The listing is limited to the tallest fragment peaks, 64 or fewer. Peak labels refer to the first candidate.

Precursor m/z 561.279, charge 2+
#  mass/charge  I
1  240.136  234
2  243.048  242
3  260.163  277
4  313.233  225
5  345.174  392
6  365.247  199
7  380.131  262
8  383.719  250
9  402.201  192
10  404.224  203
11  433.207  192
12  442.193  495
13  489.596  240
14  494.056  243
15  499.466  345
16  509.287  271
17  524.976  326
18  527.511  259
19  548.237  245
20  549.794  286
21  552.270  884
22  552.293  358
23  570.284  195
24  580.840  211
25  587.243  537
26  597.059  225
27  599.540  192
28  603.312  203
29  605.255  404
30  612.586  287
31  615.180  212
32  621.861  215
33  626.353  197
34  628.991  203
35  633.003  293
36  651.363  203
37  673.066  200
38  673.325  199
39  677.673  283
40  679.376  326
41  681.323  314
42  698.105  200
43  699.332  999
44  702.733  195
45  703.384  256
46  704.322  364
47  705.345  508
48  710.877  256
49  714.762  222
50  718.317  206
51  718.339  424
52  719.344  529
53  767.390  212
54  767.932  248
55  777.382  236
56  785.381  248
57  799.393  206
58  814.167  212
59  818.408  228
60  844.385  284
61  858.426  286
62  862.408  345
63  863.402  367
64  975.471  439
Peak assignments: b3-H2O (240.136), y2 (260.163), b4 (345.174), b5 (402.201), y4 (552.270), b7 (570.284), b8-H2O (681.323), b8 (699.332), y7 (777.382), b9-H2O (844.385), b9 (862.408), b10 (975.471)
Call: SAVSGPAEYLQ [secure]
Modifications: none
Formula: C49H76N12O18
Calculated monoisotopic mass: 1120.5401 Da
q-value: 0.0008
Protein match: Carnitine O-palmitoyltransferase 2, mitochondrial (Cpt2, P52825)
Taxon: Mus musculus
Precursor neutral mass: 1120.543 Da
Order taken from the database: S1-S4, P6-A7

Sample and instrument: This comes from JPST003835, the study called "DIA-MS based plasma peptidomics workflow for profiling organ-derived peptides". Organism of origin: Mus musculus. Conditions of this sample: material: liver; extract: endogenous peptide extract. Take into account that no protease digestion was applied to these peptides. The peptides were measured on timsTOF HT.